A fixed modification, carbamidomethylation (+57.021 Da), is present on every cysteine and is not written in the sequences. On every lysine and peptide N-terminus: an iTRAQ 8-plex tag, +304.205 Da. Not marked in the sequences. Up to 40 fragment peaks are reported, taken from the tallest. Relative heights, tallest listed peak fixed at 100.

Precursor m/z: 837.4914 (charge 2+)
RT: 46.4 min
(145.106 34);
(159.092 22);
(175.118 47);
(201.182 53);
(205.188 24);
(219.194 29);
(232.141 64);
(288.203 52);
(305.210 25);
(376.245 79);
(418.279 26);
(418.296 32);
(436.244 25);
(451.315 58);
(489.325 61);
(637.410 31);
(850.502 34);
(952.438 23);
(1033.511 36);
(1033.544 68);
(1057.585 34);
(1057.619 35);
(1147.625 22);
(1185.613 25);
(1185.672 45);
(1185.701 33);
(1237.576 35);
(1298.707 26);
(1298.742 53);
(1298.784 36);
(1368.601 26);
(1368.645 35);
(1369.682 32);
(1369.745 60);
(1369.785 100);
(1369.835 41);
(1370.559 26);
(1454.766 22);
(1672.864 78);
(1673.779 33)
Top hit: ALQGASQIIAEIR (0.90)
Modifications: only the fixed ones | Chemical formula: C66[13C]7H128N21[15N]O22 | Theoretical neutral mass: 1672.9779 Da | Precursor error: -5.7 ppm | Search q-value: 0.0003 | Residues whose order the peaks leave open: G4-E11
Matched peaks:
y1: 175.118
y2: 288.203
cleaved tag: 305.210
b1: 376.245
b2: 489.325
y10: 1057.585
y11: 1185.672
y12: 1298.742
b11-NH3: 1369.745

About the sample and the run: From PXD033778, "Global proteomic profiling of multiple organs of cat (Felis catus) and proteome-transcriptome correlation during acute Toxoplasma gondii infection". Taxonomy: Felis catus. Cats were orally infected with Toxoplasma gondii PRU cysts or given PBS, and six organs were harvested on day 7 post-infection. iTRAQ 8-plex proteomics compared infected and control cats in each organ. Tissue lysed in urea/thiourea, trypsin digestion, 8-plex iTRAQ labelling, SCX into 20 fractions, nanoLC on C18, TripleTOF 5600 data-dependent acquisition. Sample details: time: 7 days post-infection. The peptides result from digestion with trypsin. The instrument used was TripleTOF 5600.